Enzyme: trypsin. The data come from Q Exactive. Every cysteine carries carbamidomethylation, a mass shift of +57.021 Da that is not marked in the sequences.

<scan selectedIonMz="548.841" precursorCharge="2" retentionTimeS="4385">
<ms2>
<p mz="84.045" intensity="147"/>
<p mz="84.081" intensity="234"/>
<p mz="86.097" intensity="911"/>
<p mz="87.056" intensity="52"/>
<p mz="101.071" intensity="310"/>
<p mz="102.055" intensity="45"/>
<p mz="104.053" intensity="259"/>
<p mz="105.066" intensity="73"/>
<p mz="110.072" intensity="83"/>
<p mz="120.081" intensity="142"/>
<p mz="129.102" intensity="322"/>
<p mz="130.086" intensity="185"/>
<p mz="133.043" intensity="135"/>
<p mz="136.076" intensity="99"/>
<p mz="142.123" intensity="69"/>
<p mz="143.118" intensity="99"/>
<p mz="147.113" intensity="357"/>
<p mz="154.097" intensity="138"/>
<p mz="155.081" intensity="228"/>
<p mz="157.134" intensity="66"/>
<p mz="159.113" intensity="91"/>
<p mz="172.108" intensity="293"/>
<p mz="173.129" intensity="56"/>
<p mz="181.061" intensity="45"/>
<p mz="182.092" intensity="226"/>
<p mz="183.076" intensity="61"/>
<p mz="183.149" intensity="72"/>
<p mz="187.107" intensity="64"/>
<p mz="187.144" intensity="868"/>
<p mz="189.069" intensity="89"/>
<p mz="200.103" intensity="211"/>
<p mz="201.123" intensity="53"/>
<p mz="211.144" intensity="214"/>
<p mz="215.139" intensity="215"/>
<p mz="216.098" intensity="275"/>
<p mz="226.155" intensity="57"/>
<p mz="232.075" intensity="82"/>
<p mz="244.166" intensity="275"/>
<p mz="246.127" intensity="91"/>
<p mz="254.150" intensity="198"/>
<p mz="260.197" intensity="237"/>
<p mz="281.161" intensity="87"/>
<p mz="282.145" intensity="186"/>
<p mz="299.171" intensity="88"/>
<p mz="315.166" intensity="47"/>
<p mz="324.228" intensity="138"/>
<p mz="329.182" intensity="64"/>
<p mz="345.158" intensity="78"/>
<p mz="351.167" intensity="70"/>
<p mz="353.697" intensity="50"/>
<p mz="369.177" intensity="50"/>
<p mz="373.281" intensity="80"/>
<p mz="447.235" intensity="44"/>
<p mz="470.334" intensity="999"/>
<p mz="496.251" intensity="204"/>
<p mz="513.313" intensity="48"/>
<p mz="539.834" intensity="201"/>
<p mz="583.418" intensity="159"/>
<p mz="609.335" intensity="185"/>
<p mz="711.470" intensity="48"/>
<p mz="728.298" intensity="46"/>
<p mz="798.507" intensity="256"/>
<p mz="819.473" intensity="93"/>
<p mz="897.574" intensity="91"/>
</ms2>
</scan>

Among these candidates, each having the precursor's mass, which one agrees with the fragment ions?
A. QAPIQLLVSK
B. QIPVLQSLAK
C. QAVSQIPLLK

It is C, QAVSQIPLLK. b and y ions matched: 3 for A, 1 for B and 10 for C.

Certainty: high
Annotated peaks: 147.113 y(1) | 260.197 y(2) | 373.281 y(3) | 470.334 y(4) | 583.418 y(5) | 711.470 y(6) | 798.507 y(7) | 897.574 y(8) | 200.103 b(2) | 299.171 b(3) | 129.102 y(1)-H2O | 130.086 y(1)-NH3 | 182.092 b(2)-H2O | 183.076 b(2)-NH3 | 281.161 b(3)-H2O | 282.145 b(3)-NH3 | 369.177 b(4)-NH3 | 496.251 b(5)-H2O | 609.335 b(6)-H2O | 819.473 b(8)-H2O | 101.071 a(1) | 172.108 a(2) | 539.834 parent-H2O 2+ | 159.113 int. VS-CO | 183.149 int. IP-CO | 187.107 int. VS | 211.144 int. IP | 216.098 int. SQ | 315.166 int. VSQ | 324.228 int. IPL | 329.182 int. SQI | 84.045 immonium Q-NH3 | 84.081 immonium K-NH3 | 86.097 immonium L/I